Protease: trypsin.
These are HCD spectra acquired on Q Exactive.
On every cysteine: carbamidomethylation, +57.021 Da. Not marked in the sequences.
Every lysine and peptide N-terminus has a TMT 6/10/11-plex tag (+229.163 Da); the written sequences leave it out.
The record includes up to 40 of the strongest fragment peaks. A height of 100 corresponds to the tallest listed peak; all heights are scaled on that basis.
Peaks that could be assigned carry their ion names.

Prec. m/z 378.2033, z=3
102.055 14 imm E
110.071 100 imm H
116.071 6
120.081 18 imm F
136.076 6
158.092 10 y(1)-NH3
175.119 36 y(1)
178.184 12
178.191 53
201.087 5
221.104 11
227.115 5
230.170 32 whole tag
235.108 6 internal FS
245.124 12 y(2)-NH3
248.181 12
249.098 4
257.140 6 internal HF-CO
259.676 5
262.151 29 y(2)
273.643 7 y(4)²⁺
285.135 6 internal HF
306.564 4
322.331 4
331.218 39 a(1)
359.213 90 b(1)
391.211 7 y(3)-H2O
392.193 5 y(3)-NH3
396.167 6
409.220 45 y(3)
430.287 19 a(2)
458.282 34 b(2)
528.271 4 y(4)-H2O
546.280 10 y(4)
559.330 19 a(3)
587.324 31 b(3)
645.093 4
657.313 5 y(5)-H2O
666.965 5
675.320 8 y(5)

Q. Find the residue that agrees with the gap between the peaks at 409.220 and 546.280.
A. The difference is 137.060, which corresponds to histidine (H), residue mass 137.059.

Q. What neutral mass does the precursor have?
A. 1131.588 Da; that is (m/z − 1.00728) times 3.

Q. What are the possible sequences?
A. EVEHFSR [0.99]

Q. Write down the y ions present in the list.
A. y1, y2, y3, y4 and y5.

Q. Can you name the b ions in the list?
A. b1, b2 and b3.